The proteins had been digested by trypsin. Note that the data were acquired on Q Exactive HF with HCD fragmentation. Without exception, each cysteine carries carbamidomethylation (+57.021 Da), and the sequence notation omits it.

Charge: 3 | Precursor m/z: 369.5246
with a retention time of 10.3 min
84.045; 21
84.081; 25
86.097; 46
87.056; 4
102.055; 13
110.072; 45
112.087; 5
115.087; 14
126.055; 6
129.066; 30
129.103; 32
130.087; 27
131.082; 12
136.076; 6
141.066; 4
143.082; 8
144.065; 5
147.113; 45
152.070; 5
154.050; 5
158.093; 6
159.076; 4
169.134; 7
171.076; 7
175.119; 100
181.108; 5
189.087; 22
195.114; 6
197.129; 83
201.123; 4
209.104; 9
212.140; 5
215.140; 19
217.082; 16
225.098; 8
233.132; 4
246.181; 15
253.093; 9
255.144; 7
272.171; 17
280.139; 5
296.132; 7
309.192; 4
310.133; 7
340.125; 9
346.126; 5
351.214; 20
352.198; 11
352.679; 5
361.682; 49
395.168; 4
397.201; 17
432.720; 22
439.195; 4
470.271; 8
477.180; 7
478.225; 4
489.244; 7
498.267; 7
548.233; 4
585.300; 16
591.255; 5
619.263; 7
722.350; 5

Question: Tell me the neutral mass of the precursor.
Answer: Mass (neutral) 1105.552 Da, computed as (m/z − 1.00728) × 3.

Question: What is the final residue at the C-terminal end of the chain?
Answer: Residue: lysine (K).

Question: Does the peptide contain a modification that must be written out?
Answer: None to report.

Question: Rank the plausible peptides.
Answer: EIAAHDSHVK (0.99)

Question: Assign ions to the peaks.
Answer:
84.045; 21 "imm E-H2O"
84.081; 25 "imm K-NH3"
86.097; 46 "imm L/I"
87.056; 4 "unknown"
102.055; 13 "a1"
110.072; 45 "imm H"
112.087; 5 "unknown"
115.087; 14 "unknown"
126.055; 6 "unknown"
129.066; 30 "unknown"
129.103; 32 "y1-H2O"
130.087; 27 "y1-NH3"
131.082; 12 "unknown"
136.076; 6 "unknown"
141.066; 4 "unknown"
143.082; 8 "unknown"
144.065; 5 "unknown"
147.113; 45 "y1"
152.070; 5 "unknown"
154.050; 5 "unknown"
158.093; 6 "unknown"
159.076; 4 "unknown"
169.134; 7 "unknown"
171.076; 7 "unknown"
175.119; 100 "unknown"
181.108; 5 "unknown"
189.087; 22 "unknown"
195.114; 6 "unknown"
197.129; 83 "unknown"
201.123; 4 "unknown"
209.104; 9 "unknown"
212.140; 5 "unknown"
215.140; 19 "a2"
217.082; 16 "unknown"
225.098; 8 "unknown"
233.132; 4 "unknown"
246.181; 15 "y2"
253.093; 9 "unknown"
255.144; 7 "unknown"
272.171; 17 "unknown"
280.139; 5 "internal AAH"
296.132; 7 "unknown"
309.192; 4 "unknown"
310.133; 7 "unknown"
340.125; 9 "internal HDS"
346.126; 5 "unknown"
351.214; 20 "unknown"
352.198; 11 "unknown"
352.679; 5 "y6-H2O^2+"
361.682; 49 "y6^2+"
395.168; 4 "internal AAHD"
397.201; 17 "y7^2+"
432.720; 22 "y8^2+"
439.195; 4 "internal DSHV"
470.271; 8 "y4"
477.180; 7 "unknown"
478.225; 4 "unknown"
489.244; 7 "unknown"
498.267; 7 "unknown"
548.233; 4 "unknown"
585.300; 16 "y5"
591.255; 5 "unknown"
619.263; 7 "unknown"
722.350; 5 "unknown"